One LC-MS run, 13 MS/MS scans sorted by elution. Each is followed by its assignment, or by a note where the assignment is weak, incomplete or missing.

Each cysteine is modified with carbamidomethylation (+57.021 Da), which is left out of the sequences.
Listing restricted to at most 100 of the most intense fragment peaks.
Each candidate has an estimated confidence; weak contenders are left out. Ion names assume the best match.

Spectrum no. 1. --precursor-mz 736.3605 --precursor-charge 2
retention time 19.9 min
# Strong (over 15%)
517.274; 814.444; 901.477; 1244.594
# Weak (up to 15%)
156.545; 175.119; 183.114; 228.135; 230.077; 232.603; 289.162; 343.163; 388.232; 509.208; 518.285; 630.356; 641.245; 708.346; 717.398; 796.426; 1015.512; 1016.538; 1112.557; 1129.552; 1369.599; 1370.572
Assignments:
* 175.119 = y1 +R
* 289.162 = y2 +N
* 388.232 = y3 +V
* 517.274 = y4 +E
* 630.356 = y5 +I
* 717.398 = y6 +S
* 814.444 = y7 +P
* 901.477 = y8 +S
* 1015.512 = y9 +N
* 1129.552 = y10 +N
* 1244.594 = y11 +D
* 228.135 = b2 +LN
* 343.163 = b3 +D
* 796.426 = y7-H2O
* 641.245 = b6-NH3
* 230.077 = internal ND
Ranking:
1. LNDNNSPSIEVNR - near certain
Mass error: +0.1 ppm

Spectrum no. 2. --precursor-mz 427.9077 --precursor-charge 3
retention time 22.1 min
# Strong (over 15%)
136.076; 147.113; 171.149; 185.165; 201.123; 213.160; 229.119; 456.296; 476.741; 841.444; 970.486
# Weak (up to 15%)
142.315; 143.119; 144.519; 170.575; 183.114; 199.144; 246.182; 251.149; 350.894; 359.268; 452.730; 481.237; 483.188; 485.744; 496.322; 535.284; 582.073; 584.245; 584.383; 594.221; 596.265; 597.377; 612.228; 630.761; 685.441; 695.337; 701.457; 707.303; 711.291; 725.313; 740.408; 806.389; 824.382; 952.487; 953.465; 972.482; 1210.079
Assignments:
* 147.113 = y1 +K
* 246.182 = y2 +V
* 359.268 = y3 +I
* 496.322 = y4 +H
* 597.377 = y5 +T
* 841.444 = y7 +DE
* 970.486 = y8 +E
* 485.744 = y8++
* 535.284 = y9++ +V
* 213.160 = b2 +IV
* 952.487 = y8-H2O
* 953.465 = y8-NH3
* 476.741 = y8-H2O++
* 185.165 = a2
* 171.149 = internal VV-CO
* 199.144 = internal VV
* 201.123 = internal VE-CO
* 229.119 = internal VE
* 251.149 = internal HI
* 483.188 = internal DETH
Ranking:
1. IVVEDETHIVK - near certain
Mass error: +2.8 ppm

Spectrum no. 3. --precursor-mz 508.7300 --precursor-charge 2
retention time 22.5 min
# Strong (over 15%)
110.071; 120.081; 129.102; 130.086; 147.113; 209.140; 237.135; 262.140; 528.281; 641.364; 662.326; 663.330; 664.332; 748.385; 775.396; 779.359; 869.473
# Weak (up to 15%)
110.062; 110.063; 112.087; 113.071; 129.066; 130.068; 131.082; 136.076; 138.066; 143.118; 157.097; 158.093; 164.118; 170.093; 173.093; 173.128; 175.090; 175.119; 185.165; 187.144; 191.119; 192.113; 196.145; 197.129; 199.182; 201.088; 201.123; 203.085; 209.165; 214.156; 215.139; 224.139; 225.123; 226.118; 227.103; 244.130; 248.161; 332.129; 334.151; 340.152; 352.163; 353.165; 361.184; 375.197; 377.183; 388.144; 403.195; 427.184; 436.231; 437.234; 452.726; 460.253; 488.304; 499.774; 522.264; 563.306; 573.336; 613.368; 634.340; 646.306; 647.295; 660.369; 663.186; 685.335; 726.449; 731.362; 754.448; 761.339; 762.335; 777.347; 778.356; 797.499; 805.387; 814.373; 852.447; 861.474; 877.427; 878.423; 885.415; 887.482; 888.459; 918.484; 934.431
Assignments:
* 175.119 = y1 +R
* 375.197 = y3 +AE
* 522.264 = y4 +F
* 685.335 = y5 +Y
* 814.373 = y6 +E
* 885.415 = y7 +A
* 203.085 = b2 +MA
* 332.129 = b3 +E
* 158.093 = y1-NH3
* 175.090 = a2
* 112.087 = R-NH3 immonium
* 120.081 = F immonium
* 136.076 = Y immonium
Ranking:
1. MAEYFAER - very likely
Mass error: +2.1 ppm

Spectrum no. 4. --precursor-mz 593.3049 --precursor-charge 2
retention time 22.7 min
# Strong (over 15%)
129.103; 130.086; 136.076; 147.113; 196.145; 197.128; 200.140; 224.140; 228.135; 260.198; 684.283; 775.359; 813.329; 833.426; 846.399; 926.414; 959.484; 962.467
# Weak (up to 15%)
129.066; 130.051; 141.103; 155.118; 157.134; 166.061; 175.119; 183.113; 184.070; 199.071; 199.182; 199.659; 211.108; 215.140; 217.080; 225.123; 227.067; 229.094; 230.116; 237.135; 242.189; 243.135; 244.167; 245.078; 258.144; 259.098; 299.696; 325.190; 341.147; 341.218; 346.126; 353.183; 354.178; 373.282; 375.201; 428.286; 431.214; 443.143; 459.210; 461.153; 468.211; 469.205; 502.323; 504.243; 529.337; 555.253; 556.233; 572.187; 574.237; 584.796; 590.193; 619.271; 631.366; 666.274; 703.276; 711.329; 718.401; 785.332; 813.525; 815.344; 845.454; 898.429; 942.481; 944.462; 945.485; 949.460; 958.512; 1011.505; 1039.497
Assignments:
* 147.113 = y1 +K
* 260.198 = y2 +I
* 373.282 = y3 +I
* 502.323 = y4 +E
* 631.366 = y5 +E
* 718.401 = y6 +S
* 833.426 = y7 +D
* 944.462 = y8 +E(-18.01)
* 353.183 = b3 +QIE(-18.01)
* 468.211 = b4 +D
* 684.283 = b6 +SE
* 813.329 = b7 +E
* 926.414 = b8 +I
* 1039.497 = b9 +I
* 129.103 = y1-H2O
* 130.086 = y1-NH3
* 242.189 = y2-H2O
* 224.140 = b2-H2O
* 225.123 = b2-NH3
* 666.274 = b6-H2O
* 325.190 = a3
* 785.332 = a7
* 1011.505 = a9
* 584.796 = p-NH3++
* 346.126 = internal SEE
* 443.143 = internal E(-18.01)DSE
* 459.210 = internal SEEI
* 461.153 = internal DSEE
Ranking:
1. QIE(-18.01)DSEEIIK - toss-up

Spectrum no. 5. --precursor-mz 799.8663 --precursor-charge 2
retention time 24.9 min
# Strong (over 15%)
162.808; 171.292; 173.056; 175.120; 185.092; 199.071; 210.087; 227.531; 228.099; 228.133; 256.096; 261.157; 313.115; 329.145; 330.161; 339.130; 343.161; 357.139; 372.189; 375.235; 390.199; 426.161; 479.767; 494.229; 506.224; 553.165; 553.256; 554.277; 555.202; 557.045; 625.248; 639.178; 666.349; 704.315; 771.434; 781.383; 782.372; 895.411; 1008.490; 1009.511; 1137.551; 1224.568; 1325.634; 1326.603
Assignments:
* 261.157 = y2 +NK
* 390.199 = y3 +E
* 553.256 = y4 +Y
* 666.349 = y5 +I
* 781.383 = y6 +D
* 895.411 = y7 +N
* 1008.490 = y8 +I
* 1137.551 = y9 +E
* 1224.568 = y10 +S
* 1325.634 = y11 +T
* 173.056 = b2 +N(+0.98)G
* 704.315 = b7
* 372.189 = y3-H2O
* 256.096 = b3-H2O
* 357.139 = b4-H2O
* 228.133 = internal IN
* 343.161 = internal IND
* 506.224 = internal NDIY
Ranking:
1. N(+0.98)GTTSEINDIYENK - very likely
Mass error: +4.6 ppm

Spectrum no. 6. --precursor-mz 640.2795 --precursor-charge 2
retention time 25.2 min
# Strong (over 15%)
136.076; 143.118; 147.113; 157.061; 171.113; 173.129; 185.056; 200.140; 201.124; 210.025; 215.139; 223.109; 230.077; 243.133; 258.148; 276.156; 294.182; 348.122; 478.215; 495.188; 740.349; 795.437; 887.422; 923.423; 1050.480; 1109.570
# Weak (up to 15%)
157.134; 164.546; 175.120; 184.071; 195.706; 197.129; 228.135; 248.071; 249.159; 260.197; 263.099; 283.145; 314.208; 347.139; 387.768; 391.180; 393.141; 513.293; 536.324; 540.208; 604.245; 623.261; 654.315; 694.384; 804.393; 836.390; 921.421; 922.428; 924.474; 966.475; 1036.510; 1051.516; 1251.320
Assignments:
* 147.113 = y1 +K
* 276.156 = y2 +E
* 391.180 = y3 +D
* 478.215 = y4 +S
* 740.349 = y6 +VY
* 887.422 = y7 +F
* 1050.480 = y8 +Y
* 230.077 = b2 +N(+0.98)N
* 393.141 = b3 +Y
* 540.208 = b4 +F
* 258.148 = y2-H2O
* 623.261 = y5-H2O
* 136.076 = Y immonium
Ranking:
1. N(+0.98)NYFVYSDEK - toss-up
2. NN(+0.98)YFVYSDEK - toss-up
Localization is not certain.

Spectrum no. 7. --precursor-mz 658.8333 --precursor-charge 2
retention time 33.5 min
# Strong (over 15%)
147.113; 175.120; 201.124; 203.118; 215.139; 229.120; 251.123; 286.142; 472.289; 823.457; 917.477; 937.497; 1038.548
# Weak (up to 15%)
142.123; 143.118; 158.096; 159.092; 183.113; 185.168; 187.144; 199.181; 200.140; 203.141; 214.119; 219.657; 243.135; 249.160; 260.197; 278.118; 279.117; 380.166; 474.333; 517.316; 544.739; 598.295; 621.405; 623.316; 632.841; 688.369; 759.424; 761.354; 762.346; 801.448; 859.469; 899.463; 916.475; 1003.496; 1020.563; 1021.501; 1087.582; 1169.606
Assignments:
* 147.113 = y1 +K
* 260.197 = y2 +I
* 474.333 = y4 +TL
* 621.405 = y5 +F
* 823.457 = y7 +SD
* 937.497 = y8 +N
* 1038.548 = y9 +T
* 1169.606 = y10 +M
* 279.117 = b2 +FM
* 380.166 = b3 +T
* 251.123 = a2
Ranking:
1. FMTNSDFTLIK - near certain
Mass error: +2.9 ppm

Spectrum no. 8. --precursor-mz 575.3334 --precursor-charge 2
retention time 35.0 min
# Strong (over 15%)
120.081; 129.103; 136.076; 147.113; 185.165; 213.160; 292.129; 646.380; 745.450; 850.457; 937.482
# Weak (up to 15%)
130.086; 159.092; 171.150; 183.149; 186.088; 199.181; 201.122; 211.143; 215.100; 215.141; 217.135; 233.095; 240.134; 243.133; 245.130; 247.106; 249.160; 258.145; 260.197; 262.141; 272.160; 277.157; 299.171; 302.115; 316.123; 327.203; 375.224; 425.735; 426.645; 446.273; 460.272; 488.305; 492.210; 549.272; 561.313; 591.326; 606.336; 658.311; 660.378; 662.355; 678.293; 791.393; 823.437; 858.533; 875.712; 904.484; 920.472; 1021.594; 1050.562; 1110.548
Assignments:
* 147.113 = y1 +K
* 262.141 = y2 +D
* 375.224 = y3 +L
* 488.305 = y4 +I
* 646.380 = y6 +SA
* 745.450 = y7 +V
* 858.533 = y8 +L
* 1021.594 = y9 +Y
* 292.129 = b3 +GAY
* 662.355 = b7
* 129.103 = y1-H2O
* 130.086 = y1-NH3
* 240.134 = internal VSA-H2O
* 258.145 = internal VSA
* 272.160 = internal SAI
* 136.076 = Y immonium
Ranking:
1. GAYLVSAILDK - near certain
Mass error: +7.1 ppm

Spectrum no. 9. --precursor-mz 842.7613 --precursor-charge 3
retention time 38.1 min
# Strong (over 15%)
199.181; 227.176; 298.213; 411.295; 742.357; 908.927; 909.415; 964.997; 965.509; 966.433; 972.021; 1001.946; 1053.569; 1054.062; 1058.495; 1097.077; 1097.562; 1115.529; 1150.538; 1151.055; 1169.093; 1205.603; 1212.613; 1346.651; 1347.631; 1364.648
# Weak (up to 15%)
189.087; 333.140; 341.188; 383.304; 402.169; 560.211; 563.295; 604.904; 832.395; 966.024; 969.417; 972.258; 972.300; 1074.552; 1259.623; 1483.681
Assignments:
* 563.295 = y5
* 1347.631 = y13
* 909.415 = y17++
* 966.433 = y18++ +N
* 1001.946 = y19++ +A
* 1058.495 = y20++ +L
* 1150.538 = y22++ +AL
* 227.176 = b2 +LI
* 298.213 = b3 +A
* 411.295 = b4 +L
* 832.395 = y8-H2O
* 199.181 = a2
* 383.304 = a4
Ranking:
1. LIALLANGEFHSGEQ(-17.03)LGETLGMSR - long shot
2. LIALLAN(-17.03)GEFHSGEQLGETLGMSR - long shot
Localization is not certain.

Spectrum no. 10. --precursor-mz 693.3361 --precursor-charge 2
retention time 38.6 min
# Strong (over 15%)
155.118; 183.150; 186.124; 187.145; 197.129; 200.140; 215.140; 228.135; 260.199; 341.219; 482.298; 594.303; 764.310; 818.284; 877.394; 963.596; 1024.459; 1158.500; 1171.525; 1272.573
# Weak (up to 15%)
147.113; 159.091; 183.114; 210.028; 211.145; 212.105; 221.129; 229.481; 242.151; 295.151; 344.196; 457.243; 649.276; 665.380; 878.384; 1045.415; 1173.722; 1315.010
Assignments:
* 649.276 = y5
* 764.310 = y6 +D
* 877.394 = y7 +I
* 1024.459 = y8 +F
* 1171.525 = y9 +F
* 1272.573 = y10 +T
* 215.140 = b2 +IT
* 197.129 = b2-H2O
* 344.196 = b3-H2O
* 187.145 = a2
Ranking:
1. ITFFIDRPDMM - near certain
Mass error: +4.1 ppm

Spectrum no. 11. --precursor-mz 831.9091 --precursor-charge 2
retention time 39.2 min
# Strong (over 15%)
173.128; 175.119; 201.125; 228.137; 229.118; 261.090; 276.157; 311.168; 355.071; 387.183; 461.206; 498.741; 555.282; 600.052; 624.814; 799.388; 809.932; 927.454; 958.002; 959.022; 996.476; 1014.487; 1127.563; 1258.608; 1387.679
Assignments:
* 276.157 = y3 +LSG
* 799.388 = b7
* 927.454 = b8 +Q
* 1014.487 = b9 +S
* 1127.563 = b10 +I
* 1258.608 = b11 +M
* 1387.679 = b12 +E
* 387.183 = y4-H2O
* 996.476 = b9-H2O
* 498.741 = b9-H2O++
* 555.282 = b10-H2O++
* 173.128 = internal SI-CO
* 201.125 = internal SI
* 228.137 = internal VQ
* 229.118 = internal DL
* 261.090 = internal ME
* 461.206 = internal SIME
Ranking:
1. KN(+0.98)NNDLVQSIMELSG - long shot
2. KNN(+0.98)NDLVQSIMELSG - long shot
3. KNNN(+0.98)DLVQSIMELSG - long shot
Localization is not certain.

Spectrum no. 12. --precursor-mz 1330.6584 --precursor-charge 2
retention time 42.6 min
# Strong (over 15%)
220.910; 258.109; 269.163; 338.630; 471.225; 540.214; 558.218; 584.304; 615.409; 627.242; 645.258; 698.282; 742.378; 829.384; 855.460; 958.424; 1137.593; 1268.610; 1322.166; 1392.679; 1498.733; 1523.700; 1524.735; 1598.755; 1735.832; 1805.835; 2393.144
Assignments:
* 269.163 = y2 +LH
* 471.225 = y4 +SD
* 584.304 = y5 +L
* 742.378 = y7 +SA
* 1137.593 = y11
* 1268.610 = y12 +M
* 855.460 = b9
* 1392.679 = b14
* 1523.700 = b15 +M
* 1805.835 = b18 +PNA
* 258.109 = internal ADA
Ranking:
1. VADALTNAVAHVDDMPNALSALSDLH - very likely
Mass error: +4.2 ppm

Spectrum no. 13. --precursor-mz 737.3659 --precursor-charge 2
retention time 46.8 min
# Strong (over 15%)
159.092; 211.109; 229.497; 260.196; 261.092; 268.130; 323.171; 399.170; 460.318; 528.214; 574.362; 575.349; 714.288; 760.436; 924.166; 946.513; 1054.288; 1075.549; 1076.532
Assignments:
* 260.196 = y2 +IK
* 460.318 = y4 +TV
* 574.362 = y5 +N
* 760.436 = y6 +W
* 946.513 = y7 +W
* 1075.549 = y8 +E
* 211.109 = b2 +LN(-17.03)
* 268.130 = b3 +G
* 399.170 = b4 +M
* 528.214 = b5 +E
* 714.288 = b6 +W
* 261.092 = internal ME
* 159.092 = W immonium
Ranking:
1. LN(-17.03)GMEWWNTVIK - likely

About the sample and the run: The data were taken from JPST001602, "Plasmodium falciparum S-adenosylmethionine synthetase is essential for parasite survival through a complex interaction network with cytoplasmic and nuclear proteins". Biotin labelling (50 µM); streptavidin bead enrichment; SP3 tryptic digestion; nanoLC on HSS-T3 C18 with a 40-min gradient; Orbitrap Exploris 480 positive-mode DDA Top10; label-free quantification in MaxQuant; three technical replicates. Conditions of this sample: organism: Plasmodium falciparum; strain: NF54; extract: streptavidin pull-down of biotinylated proteins; method: nanoLC-MS/MS Orbitrap Exploris 480 DDA positive mode. Enzyme: trypsin. The spectra were recorded with HCD fragmentation.